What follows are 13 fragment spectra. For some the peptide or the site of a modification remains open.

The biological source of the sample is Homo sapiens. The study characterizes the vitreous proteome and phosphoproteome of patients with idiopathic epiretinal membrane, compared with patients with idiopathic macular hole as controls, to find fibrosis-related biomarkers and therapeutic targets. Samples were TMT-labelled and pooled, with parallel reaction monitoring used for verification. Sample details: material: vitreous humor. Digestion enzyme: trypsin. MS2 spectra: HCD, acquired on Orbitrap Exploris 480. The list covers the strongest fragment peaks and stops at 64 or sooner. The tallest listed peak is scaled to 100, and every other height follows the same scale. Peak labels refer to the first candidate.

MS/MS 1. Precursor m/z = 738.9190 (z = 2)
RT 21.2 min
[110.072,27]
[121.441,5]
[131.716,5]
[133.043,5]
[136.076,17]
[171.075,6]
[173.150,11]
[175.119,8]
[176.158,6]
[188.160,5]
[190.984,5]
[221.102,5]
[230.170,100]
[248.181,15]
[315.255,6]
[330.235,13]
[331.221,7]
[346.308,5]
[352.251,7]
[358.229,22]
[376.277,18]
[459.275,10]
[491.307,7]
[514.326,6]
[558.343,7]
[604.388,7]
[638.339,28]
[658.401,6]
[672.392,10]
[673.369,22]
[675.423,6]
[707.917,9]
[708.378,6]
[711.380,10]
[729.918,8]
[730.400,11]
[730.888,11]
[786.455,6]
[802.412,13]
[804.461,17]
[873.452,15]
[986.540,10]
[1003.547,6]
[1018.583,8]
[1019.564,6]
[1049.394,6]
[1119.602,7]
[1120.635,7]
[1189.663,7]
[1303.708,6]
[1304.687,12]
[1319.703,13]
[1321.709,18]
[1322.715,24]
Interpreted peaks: 491.307 -> y2 +K[TMT6plex]D, 604.388 -> y3 +L, 675.423 -> y4 +A, 804.461 -> y5 +E, 1119.602 -> y8 +TVD, 358.229 -> b1 +[TMT6plex]-Q, 459.275 -> b2 +T, 558.343 -> b3 +V, 673.369 -> b4 +D, 802.412 -> b5 +E, 873.452 -> b6 +A, 986.540 -> b7 +L, 672.392 -> b8(2+) +K[TMT6plex], 658.401 -> y4-17, 786.455 -> y5-18, 330.235 -> a1, 729.918 -> parent-18(2+), 730.400 -> parent-17(2+), 230.170 -> intact tag
Match: [TMT6plex]-QTVDEALK[TMT6plex]D - 0.99
Mass error: -0.2 ppm

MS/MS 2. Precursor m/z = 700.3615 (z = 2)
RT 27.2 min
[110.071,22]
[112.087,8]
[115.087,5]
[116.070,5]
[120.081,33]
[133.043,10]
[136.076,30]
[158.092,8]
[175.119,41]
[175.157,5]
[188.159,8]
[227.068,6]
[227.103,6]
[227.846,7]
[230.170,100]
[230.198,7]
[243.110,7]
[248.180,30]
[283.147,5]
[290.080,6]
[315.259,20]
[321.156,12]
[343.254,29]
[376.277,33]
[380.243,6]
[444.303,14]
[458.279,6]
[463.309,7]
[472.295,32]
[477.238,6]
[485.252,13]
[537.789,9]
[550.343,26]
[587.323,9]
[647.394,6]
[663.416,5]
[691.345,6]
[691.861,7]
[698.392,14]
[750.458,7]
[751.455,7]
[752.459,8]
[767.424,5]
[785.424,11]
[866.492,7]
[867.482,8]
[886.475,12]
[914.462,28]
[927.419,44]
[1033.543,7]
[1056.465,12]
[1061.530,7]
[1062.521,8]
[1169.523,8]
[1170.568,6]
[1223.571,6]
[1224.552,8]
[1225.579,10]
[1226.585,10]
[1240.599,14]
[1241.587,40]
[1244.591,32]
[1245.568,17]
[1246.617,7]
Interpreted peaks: 175.119 -> y1 +R, 485.252 -> y3 +FY, 927.419 -> y7, 1056.465 -> y8 +E, 343.254 -> b1 +[TMT6plex]-L, 472.295 -> b2 +E, 698.392 -> b4 +PE, 785.424 -> b5 +S, 914.462 -> b6 +E, 1061.530 -> b7 +F, 158.092 -> y1-17, 321.156 -> y2-17, 315.259 -> a1, 444.303 -> a2, 886.475 -> a6, 1033.543 -> a7, 691.345 -> parent-17(2+), 112.087 -> imm R-17, 120.081 -> imm F, 136.076 -> imm Y, 230.170 -> intact tag
Match: [TMT6plex]-LEPESEFYR isolated at M+1 - 0.99

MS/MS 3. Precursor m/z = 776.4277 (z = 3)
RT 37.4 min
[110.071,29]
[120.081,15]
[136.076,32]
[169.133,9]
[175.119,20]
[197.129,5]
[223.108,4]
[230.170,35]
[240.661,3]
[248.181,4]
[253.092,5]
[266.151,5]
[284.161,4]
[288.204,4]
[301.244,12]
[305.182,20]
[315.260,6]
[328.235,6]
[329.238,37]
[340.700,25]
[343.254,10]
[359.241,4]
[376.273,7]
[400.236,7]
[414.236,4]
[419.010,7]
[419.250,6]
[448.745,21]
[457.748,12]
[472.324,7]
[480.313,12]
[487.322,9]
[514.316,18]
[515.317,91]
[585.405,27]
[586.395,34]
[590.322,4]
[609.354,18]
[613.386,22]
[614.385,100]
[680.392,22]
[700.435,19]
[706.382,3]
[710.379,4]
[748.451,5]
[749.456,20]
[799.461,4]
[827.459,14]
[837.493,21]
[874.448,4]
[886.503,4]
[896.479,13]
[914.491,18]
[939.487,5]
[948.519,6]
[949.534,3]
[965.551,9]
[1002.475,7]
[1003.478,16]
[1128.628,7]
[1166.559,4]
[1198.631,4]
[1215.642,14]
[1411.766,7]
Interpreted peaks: 175.119 -> y1 +R, 288.204 -> y2 +L, 472.324 -> y4 +AL, 585.405 -> y5 +L, 700.435 -> y6 +D, 837.493 -> y7 +H, 419.250 -> y7(2+), 965.551 -> y8 +Q, 1215.642 -> y10 +SY, 1411.766 -> y12 +PV, 706.382 -> y12(2+), 343.254 -> b1 +[TMT6plex]-L, 480.313 -> b2 +H, 240.661 -> b2(2+), 609.354 -> b3 +E, 305.182 -> b3(2+), 680.392 -> b4 +A, 340.700 -> b4(2+), 827.459 -> b5 +F, 414.236 -> b5(2+), 914.491 -> b6 +S, 457.748 -> b6(2+), 948.519 -> y8-17, 1198.631 -> y10-17, 896.479 -> b6-18, 448.745 -> b6-18(2+), 590.322 -> b9-18(2+), 315.260 -> a1, 799.461 -> a5, 886.503 -> a6, 169.133 -> int PV-28, 197.129 -> int PV, 253.092 -> int HD, 266.151 -> int SPV-18, 284.161 -> int SPV, 110.071 -> imm H, 120.081 -> imm F, 136.076 -> imm Y, 230.170 -> intact tag
Match: [TMT6plex]-LHEAFSPVSYQHDLALLR isolated at M+2 - 0.99

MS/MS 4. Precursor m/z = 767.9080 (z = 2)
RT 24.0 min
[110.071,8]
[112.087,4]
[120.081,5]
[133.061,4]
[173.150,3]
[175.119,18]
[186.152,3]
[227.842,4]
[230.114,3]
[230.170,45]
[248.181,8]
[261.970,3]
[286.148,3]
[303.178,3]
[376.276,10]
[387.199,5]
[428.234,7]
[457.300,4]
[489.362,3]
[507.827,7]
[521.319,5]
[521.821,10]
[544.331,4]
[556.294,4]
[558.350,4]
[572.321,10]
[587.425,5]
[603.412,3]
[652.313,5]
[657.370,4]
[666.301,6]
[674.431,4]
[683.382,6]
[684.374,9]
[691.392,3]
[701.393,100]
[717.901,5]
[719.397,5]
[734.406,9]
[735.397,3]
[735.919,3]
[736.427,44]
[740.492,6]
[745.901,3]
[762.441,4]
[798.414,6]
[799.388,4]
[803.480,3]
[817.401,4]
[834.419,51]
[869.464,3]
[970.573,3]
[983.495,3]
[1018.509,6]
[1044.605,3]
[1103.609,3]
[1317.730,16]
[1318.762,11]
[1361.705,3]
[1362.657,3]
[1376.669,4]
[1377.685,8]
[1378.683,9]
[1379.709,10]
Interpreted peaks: 175.119 -> y1 +R, 303.178 -> y2 +Q, 701.393 -> y6, 572.321 -> b2 +[TMT6plex]-NK[Succinyl], 719.397 -> b3 +F, 834.419 -> b4 +D, 1018.509 -> b6 +PS, 286.148 -> y2-17, 387.199 -> y3-17, 683.382 -> y6-18, 684.374 -> y6-17, 798.414 -> y7-18, 799.388 -> y7-17, 817.401 -> b4-17, 544.331 -> a2, 691.392 -> a3, 230.114 -> int TQ, 112.087 -> imm R-17, 120.081 -> imm F, 230.170 -> intact tag
Match: [TMT6plex]-NK[Succinyl]FDPSLTQR - 0.90
Mass error: +1.6 ppm

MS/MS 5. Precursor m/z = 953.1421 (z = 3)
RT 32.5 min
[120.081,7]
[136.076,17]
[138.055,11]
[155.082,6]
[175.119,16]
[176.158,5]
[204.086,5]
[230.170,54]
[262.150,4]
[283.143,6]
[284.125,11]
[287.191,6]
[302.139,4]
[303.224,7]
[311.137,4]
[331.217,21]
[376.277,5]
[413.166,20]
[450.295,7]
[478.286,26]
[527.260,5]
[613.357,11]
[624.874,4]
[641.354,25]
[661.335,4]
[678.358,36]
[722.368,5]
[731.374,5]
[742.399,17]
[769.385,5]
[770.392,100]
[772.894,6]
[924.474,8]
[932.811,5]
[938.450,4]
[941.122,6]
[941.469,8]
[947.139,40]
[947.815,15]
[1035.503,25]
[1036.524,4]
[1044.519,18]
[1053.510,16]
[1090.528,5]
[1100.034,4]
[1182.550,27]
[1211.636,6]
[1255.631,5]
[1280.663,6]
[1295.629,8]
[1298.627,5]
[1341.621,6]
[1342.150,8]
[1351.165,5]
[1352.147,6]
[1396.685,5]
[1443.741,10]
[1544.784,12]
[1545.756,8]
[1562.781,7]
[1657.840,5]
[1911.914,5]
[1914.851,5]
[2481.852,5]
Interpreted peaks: 175.119 -> y1 +R, 262.150 -> y2 +S, 1211.636 -> y8, 731.374 -> y10(2+) +YS, 1562.781 -> y11 +T, 1044.519 -> y16(2+), 331.217 -> b1 +[TMT6plex]-T, 478.286 -> b2 +F, 641.354 -> b3 +Y, 770.392 -> b4 +E, 924.474 -> b6 +PG, 1053.510 -> b7 +E, 1182.550 -> b8 +E, 1295.629 -> b9 +I, 1396.685 -> b10 +T, 1298.627 -> b18(2+), 1342.150 -> b19(2+) +S, 1280.663 -> y9-18, 1443.741 -> y10-18, 722.368 -> y10-18(2+), 1544.784 -> y11-18, 1545.756 -> y11-17, 772.894 -> y11-18(2+), 1657.840 -> y12-18, 1100.034 -> y17-18(2+), 1035.503 -> b7-18, 303.224 -> a1, 450.295 -> a2, 613.357 -> a3, 742.399 -> a4, 947.139 -> parent-18(3+), 155.082 -> int PG, 283.143 -> int FY-28, 284.125 -> int EPG, 311.137 -> int FY, 413.166 -> int EPGE, 120.081 -> imm F, 136.076 -> imm Y, 230.170 -> intact tag
Match: [TMT6plex]-TFYEPGEEITYSC[Carbamidomethyl]K[TMT6plex]P[Oxidation]GYVSR - 0.30

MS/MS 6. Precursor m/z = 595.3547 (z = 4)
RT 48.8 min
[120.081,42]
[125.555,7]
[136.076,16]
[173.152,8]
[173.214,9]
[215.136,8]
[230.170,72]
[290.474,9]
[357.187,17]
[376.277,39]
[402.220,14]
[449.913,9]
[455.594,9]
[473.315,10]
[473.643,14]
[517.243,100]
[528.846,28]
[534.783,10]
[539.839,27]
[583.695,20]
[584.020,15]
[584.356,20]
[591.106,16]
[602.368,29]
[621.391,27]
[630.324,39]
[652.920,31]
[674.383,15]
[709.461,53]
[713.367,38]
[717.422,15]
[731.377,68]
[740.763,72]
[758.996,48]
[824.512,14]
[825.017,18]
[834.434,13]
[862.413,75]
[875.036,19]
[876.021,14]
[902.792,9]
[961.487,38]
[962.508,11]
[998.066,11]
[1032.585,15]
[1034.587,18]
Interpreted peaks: 376.277 -> y1 +K[TMT6plex], 539.839 -> y5(2+), 652.920 -> y7(2+) +IL, 709.461 -> y8(2+) +L, 473.315 -> y8(3+), 758.996 -> y9(2+) +V, 824.512 -> y10(2+) +M, 875.036 -> y11(2+) +T, 583.695 -> y11(3+), 621.391 -> y12(3+) +I, 402.220 -> b2 +[TMT6plex]-GD, 517.243 -> b3 +D, 630.324 -> b4 +I, 731.377 -> b5 +T, 862.413 -> b6 +M, 961.487 -> b7 +V, 713.367 -> b5-18, 591.106 -> parent-17(4+), 230.170 -> intact tag, 825.017 -> y10(2+) M+1
Match: [TMT6plex]-GDDITMVLILPK[TMT6plex]PEK[TMT6plex], carrying a sodium ion in place of a proton (+21.982 Da) at an undetermined site - 0.90

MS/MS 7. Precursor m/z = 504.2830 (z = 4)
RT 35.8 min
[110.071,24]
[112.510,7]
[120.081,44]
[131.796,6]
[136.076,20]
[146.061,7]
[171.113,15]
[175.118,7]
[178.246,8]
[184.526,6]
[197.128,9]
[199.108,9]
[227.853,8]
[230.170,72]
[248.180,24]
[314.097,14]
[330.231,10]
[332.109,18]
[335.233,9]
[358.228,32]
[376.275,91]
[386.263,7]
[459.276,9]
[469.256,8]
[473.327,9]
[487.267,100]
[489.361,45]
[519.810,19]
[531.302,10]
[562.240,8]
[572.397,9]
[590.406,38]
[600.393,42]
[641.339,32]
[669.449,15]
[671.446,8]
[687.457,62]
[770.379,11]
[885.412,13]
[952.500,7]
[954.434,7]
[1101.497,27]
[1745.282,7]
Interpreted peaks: 376.275 -> y1 +K[TMT6plex], 489.361 -> y2 +L, 590.406 -> y3 +T, 687.457 -> y4 +P, 358.228 -> b1 +[TMT6plex]-Q, 487.267 -> b2 +E, 641.339 -> b4 +PG, 770.379 -> b5 +E, 885.412 -> b6 +N[Deamidated], 1101.497 -> b8 +SE, 572.397 -> y3-18, 669.449 -> y4-18, 335.233 -> y4-18(2+), 469.256 -> b2-18, 954.434 -> b7-18, 330.231 -> a1, 459.276 -> a2, 171.113 -> int PT-28, 199.108 -> int PT, 314.097 -> int EN[Deamidated]S-18, 332.109 -> int EN[Deamidated]S, 230.170 -> intact tag
Match: [TMT6plex]-QEPGEN[Deamidated]SEILPTLK[TMT6plex] - 0.90
Mass error: -0.3 ppm

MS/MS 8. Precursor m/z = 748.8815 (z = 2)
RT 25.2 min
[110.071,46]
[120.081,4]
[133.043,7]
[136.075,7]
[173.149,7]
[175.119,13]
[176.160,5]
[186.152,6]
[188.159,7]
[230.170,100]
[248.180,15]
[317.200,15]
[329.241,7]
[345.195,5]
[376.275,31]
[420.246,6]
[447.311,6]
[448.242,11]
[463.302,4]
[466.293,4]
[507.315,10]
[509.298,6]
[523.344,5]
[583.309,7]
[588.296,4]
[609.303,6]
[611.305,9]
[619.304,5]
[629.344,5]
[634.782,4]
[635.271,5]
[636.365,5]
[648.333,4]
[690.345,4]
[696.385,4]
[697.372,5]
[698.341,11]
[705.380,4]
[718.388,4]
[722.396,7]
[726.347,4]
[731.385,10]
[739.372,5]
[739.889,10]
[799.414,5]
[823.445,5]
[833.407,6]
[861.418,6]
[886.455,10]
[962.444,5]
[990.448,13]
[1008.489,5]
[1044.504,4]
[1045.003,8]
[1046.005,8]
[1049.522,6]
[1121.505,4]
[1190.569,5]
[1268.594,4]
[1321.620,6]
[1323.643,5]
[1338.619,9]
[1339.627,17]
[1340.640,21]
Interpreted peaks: 376.275 -> y1 +K[TMT6plex], 507.315 -> y2 +M, 636.365 -> y3 +E, 799.414 -> y4 +Y, 886.455 -> y5 +S, 1049.522 -> y6 +Y, 317.200 -> b1 +[TMT6plex]-S, 448.242 -> b2 +M, 611.305 -> b3 +Y, 698.341 -> b4 +S, 861.418 -> b5 +Y, 990.448 -> b6 +E, 1121.505 -> b7 +M, 420.246 -> a2, 583.309 -> a3, 833.407 -> a5, 962.444 -> a6, 739.889 -> parent-18(2+), 136.075 -> imm Y, 230.170 -> intact tag
Match: [TMT6plex]-SMYSYEMK[TMT6plex] - 0.99
Mass error: +1.9 ppm

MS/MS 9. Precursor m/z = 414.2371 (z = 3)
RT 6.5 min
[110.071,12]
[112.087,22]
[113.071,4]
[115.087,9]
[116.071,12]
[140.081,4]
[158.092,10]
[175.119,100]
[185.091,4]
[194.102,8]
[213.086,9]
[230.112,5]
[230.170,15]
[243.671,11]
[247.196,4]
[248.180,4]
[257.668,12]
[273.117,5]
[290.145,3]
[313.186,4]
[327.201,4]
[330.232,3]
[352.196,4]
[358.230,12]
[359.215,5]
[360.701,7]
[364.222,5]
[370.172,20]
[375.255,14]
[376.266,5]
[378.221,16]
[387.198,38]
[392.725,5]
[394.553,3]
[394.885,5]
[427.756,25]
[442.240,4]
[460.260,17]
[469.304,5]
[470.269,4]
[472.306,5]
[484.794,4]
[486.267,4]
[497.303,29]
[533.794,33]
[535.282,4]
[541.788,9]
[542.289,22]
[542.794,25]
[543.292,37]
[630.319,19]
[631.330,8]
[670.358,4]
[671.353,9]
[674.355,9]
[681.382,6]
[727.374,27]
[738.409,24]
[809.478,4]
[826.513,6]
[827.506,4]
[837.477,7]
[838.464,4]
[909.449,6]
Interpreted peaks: 175.119 -> y1 +R, 290.145 -> y2 +D, 387.198 -> y3 +P, 194.102 -> y3(2+), 486.267 -> y4 +V, 543.292 -> y5 +G, 630.319 -> y6 +S, 727.374 -> y7 +P, 442.240 -> y8(2+) +R, 358.230 -> b1 +[TMT6plex]-Q, 257.668 -> b2(2+) +R, 378.221 -> b5(2+) +PSG, 427.756 -> b6(2+) +V, 533.794 -> b8(2+) +PD, 158.092 -> y1-17, 273.117 -> y2-17, 370.172 -> y3-17, 497.303 -> b2-17, 681.382 -> b4-17, 738.409 -> b5-17, 837.477 -> b6-17, 330.232 -> a1, 185.091 -> int PS, 213.086 -> int PD, 112.087 -> imm R-17, 230.170 -> intact tag
Match: [TMT6plex]-QRPSGVPDR - 0.99
Mass error: +0.6 ppm

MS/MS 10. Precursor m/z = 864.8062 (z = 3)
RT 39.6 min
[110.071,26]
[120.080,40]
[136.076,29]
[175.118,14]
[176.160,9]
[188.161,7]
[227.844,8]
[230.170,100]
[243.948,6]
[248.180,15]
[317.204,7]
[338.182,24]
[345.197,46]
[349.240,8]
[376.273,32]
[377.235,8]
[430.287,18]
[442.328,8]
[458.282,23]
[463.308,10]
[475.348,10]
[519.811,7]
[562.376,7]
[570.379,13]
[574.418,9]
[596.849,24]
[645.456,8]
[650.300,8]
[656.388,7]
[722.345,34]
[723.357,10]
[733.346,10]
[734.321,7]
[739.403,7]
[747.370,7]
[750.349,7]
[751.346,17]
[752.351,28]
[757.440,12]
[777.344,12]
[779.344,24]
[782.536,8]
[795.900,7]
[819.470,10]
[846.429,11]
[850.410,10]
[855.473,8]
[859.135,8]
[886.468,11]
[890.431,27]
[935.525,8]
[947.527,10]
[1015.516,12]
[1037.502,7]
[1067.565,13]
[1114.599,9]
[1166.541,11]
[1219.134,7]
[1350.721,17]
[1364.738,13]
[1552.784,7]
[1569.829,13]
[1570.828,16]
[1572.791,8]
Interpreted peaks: 175.118 -> y1 +R, 338.182 -> y2 +Y, 722.345 -> y6, 596.849 -> y8(2+) +LK[TMT6plex], 1364.738 -> y10 +GD, 739.403 -> y11(2+) +I, 1067.565 -> y17(2+), 345.197 -> b1 +[TMT6plex]-D, 458.282 -> b2 +I, 656.388 -> b4 +PT, 757.440 -> b5 +T, 886.468 -> b6 +E, 1015.516 -> b7 +E, 1114.599 -> b8 +V, 935.525 -> b13(2+), 317.204 -> a1, 430.287 -> a2, 136.076 -> imm Y, 230.170 -> intact tag
Match: [TMT6plex]-DIPTTEEVIGDLK[TMT6plex]PGTEYR isolated at M+1 - 0.99

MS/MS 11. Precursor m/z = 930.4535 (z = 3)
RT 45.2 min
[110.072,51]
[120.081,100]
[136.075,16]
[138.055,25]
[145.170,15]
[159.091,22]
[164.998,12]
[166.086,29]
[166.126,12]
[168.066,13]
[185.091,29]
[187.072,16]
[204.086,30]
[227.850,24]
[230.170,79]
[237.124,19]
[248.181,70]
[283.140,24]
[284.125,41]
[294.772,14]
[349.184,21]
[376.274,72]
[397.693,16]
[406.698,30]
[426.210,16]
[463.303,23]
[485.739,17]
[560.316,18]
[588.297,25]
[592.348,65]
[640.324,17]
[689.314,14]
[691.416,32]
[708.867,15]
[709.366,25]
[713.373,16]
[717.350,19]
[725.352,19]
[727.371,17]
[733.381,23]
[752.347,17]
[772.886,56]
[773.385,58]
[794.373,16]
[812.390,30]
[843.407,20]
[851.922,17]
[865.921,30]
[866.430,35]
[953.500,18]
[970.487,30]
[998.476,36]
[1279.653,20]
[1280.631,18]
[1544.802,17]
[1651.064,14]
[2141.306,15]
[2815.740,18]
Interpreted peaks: 166.086 -> y1 +F, 237.124 -> y2 +A, 588.297 -> b3 +[TMT6plex]-DGW, 725.352 -> b4 +H, 812.390 -> b5 +S, 406.698 -> b5(2+), 998.476 -> b6 +W, 1279.653 -> b9 +PIA, 640.324 -> b9(2+), 708.867 -> b10(2+) +H, 772.886 -> b11(2+) +Q, 865.921 -> b12(2+) +W, 794.373 -> b5-18, 397.693 -> b5-18(2+), 283.140 -> int PQG, 733.381 -> int PIAHQW, 110.072 -> imm H, 120.081 -> imm F, 159.091 -> imm W, 230.170 -> intact tag, 709.366 -> b10(2+) M+1, 773.385 -> b11(2+) M+1, 866.430 -> b12(2+) M+1
Match: [TMT6plex]-DGWHSWPIAHQWPQGPSAVDAAF - 0.90
Mass error: +1.3 ppm

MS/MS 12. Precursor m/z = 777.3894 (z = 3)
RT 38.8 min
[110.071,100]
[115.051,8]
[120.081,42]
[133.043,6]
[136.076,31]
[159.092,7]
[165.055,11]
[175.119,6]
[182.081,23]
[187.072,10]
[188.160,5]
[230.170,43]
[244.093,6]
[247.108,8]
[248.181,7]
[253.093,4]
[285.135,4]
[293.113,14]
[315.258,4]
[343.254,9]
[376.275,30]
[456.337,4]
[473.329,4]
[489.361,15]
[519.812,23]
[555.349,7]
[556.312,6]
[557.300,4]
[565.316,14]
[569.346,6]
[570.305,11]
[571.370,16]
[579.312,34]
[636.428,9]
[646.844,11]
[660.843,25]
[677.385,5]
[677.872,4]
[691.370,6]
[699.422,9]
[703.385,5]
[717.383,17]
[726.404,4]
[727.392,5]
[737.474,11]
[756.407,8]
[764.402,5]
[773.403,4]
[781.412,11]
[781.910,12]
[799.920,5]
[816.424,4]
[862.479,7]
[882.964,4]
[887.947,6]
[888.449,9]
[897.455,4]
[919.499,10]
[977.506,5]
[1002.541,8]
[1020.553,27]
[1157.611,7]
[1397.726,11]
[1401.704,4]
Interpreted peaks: 182.081 -> y1 +Y, 343.254 -> b1 +[TMT6plex]-L, 456.337 -> b2 +I, 699.422 -> b4 +DQ, 862.479 -> b5 +Y, 919.499 -> b6 +G, 1020.553 -> b7 +T, 1157.611 -> b8 +H, 579.312 -> b8(2+), 660.843 -> b9(2+) +Y, 717.383 -> b10(2+) +L, 781.412 -> b11(2+) +Q, 293.113 -> y2-18, 1002.541 -> b7-18, 570.305 -> b8-18(2+), 887.947 -> b14-18(2+), 888.449 -> b14-17(2+), 315.258 -> a1, 115.051 -> int GG, 187.072 -> int GE, 244.093 -> int DQ, 110.071 -> imm H, 136.076 -> imm Y, 230.170 -> intact tag, 781.910 -> b11(2+) M+1
Match: [TMT6plex]-LIDQYGTHYLQSGSLGGEY - 0.99
Mass error: +1.5 ppm

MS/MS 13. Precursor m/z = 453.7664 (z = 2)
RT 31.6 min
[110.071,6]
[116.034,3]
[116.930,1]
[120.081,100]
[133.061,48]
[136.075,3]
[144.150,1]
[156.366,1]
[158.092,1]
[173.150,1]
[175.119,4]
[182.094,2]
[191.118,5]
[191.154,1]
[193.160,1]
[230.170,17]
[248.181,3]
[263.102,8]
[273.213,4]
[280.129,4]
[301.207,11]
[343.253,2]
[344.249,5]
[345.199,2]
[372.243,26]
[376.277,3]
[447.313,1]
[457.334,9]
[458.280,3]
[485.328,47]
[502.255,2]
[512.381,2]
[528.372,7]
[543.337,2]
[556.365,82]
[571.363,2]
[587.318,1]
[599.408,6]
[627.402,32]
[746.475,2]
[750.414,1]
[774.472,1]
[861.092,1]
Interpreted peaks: 133.061 -> y1 +N, 280.129 -> y2 +F, 301.207 -> b1 +[TMT6plex]-A, 372.243 -> b2 +A, 485.328 -> b3 +L, 556.365 -> b4 +A, 627.402 -> b5 +A, 774.472 -> b6 +F, 116.034 -> y1-17, 263.102 -> y2-17, 273.213 -> a1, 344.249 -> a2, 457.334 -> a3, 528.372 -> a4, 599.408 -> a5, 746.475 -> a6, 120.081 -> imm F, 230.170 -> intact tag
Match: [TMT6plex]-AALAAFN - 0.98
Mass error: +1.0 ppm